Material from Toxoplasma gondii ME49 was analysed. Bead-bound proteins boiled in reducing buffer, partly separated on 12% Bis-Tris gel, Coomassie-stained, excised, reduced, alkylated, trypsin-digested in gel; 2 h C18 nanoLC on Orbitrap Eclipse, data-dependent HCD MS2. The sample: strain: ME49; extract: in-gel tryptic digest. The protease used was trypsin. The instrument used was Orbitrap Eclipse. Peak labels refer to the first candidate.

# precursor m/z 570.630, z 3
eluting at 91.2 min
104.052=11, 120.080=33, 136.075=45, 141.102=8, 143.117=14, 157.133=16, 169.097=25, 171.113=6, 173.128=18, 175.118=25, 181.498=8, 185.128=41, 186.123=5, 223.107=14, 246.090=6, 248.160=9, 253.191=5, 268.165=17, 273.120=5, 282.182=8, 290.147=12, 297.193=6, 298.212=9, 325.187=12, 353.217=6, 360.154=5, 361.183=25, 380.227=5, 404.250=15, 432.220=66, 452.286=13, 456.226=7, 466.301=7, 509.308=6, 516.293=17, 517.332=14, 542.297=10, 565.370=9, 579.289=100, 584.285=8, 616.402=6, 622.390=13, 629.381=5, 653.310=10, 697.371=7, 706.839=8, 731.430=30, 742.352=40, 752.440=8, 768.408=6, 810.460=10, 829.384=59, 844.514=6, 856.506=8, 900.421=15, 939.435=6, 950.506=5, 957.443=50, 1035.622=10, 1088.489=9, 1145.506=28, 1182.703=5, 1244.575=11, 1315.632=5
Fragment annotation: Imm-M = 104.052; Imm-F = 120.080; Imm-Y = 136.075; int(PA-CO) = 141.102; int(AV-CO) = 143.117; a2 = 157.133; int(PA) = 169.097; int(AV) = 171.113; y1 = 175.118; b2 = 185.128; int(GMG) = 246.090; int(PAV) = 268.165; y2-NH3 = 273.120; int(ALP) = 282.182; y2 = 290.147; b3 = 298.212; int(PAVG) = 325.187; int(ALPA) = 353.217; y3 = 361.183; y4 = 432.220; int(PAVGM) = 456.226; b5 = 466.301; b6 = 565.370; y5 = 579.289; b7 = 622.390; y14^2 = 706.839; y6 = 742.352; b9 = 810.460; y7 = 829.384; y8 = 900.421; y9-H2O = 939.435; b11-H2O = 950.506; y9 = 957.443; y10 = 1088.489; y11 = 1145.506; y12 = 1244.575
Possible sequences:
1. LALPAVGMGASYFAADR (near certain, 99%)
Modifications: none | Molecular formula: C77H120N20O22S | Monoisotopic mass: 1708.8607 Da | Bonds covered: 14 of 16 | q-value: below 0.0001 | Protein's organism: Toxoplasma gondii | Neutral mass: 1708.868 Da | Order not shown by the fragments: L1-A2, P4-A5